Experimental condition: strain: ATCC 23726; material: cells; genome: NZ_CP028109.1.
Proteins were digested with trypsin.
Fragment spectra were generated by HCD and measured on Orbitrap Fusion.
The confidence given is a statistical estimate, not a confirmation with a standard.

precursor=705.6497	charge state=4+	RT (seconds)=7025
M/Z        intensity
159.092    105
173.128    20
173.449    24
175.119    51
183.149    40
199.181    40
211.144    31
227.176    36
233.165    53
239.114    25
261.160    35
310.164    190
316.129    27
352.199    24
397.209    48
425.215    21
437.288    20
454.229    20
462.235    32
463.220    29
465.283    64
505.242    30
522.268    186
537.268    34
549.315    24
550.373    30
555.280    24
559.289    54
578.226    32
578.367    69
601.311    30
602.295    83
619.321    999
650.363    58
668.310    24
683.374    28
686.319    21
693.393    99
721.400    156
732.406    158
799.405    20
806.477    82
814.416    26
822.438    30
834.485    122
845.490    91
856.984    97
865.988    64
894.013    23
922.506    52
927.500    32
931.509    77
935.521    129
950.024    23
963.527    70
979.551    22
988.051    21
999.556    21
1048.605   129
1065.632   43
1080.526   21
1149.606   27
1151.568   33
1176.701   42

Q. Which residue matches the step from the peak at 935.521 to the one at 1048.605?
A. The two peaks differ by 113.084; this matches leucine or isoleucine (L/I), residue mass 113.084.

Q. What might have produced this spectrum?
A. ILTHLDIELKPLGEGTMLLIPPSYR (99%)

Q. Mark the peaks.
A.
175.119 → y1
183.149 → int(PL-CO)
199.181 → a2
211.144 → int(PL)
227.176 → b2
239.114 → int(TH)
310.164 → y5^2
352.199 → int(LTH)
397.209 → int(PLGE)
425.215 → y3
437.288 → a4
454.229 → int(PLGEG)
465.283 → b4
505.242 → y4-NH3
522.268 → y4
550.373 → a5
555.280 → int(PLGEGT)
578.367 → b5
601.311 → y5-H2O
602.295 → y5-NH3
619.321 → y5
693.393 → b6
732.406 → y6
806.477 → b7
845.490 → y7
856.984 → b16-H2O^2
865.988 → b16^2
922.506 → b17-H2O^2
931.509 → b17^2
935.521 → b8
988.051 → b18^2
1048.605 → b9
1176.701 → b10
Probably mixed in: FDWEIATFINR [z=2] - y4 549.315, b4 578.226, y5 650.363, y6 721.400, y7 834.485, y8 963.527, y9 1149.606